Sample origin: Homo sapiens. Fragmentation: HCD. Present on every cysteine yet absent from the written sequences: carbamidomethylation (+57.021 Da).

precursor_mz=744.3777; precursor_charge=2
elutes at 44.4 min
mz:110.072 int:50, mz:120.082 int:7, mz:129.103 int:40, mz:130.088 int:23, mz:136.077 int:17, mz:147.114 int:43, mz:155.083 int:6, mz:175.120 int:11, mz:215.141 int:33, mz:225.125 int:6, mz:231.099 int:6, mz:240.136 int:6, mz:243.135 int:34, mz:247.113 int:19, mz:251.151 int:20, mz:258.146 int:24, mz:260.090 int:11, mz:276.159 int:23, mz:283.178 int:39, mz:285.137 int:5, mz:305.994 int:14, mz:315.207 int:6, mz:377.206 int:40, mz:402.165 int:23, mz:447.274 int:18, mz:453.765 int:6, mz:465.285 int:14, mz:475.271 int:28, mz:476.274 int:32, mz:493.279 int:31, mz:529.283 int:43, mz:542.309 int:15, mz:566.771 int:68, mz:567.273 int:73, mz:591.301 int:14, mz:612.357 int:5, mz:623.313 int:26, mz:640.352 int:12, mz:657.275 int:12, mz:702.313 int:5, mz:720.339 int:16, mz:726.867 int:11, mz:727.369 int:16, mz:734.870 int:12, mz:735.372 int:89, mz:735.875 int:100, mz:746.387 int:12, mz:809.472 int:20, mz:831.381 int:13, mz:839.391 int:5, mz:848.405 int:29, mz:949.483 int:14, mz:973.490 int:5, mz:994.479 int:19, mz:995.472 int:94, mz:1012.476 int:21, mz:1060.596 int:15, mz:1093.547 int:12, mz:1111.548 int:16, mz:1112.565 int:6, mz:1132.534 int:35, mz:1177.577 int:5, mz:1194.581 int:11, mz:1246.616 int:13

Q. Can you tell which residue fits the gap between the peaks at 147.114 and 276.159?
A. A gap of 129.045 fits glutamate (E), residue mass 129.043.

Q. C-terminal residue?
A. Lysine, K.

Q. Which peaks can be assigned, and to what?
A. 147.114 = y1 +K, 276.159 = y2 +E, 377.206 = y3 +T, 476.274 = y4 +V, 591.301 = y5 +D, 720.339 = y6 +E, 848.405 = y7 +Q, 995.472 = y8 +F, 1132.534 = y9 +H, 566.771 = y9++, 623.313 = y10++ +L, 243.135 = b2 +Q[+0.9840]L, 493.279 = b4 +LH, 640.352 = b5 +F, 1012.476 = b8 +QED, 1111.548 = b9 +V, 129.103 = y1-H2O, 130.088 = y1-NH3, 258.146 = y2-H2O, 831.381 = y7-NH3, 225.125 = b2-H2O, 475.271 = b4-H2O, 1093.547 = b9-H2O, 1194.581 = b10-H2O, 215.141 = a2, 465.285 = a4, 612.357 = a5, 735.372 = p-H2O++, 231.099 = int TE, 251.151 = int LH, 285.137 = int HF, 110.072 = H immonium, 120.082 = F immonium, 567.273 = y9++ M+1, 735.875 = p-H2O++ M+1

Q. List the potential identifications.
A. {"Q[+0.9840]LLHFQEDVTEK": "99%"}

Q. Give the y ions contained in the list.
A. y1, y2, y3, y4, y5, y6, y7, y8, y9 and y10.

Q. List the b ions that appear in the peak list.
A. b2, b4, b5, b8 and b9.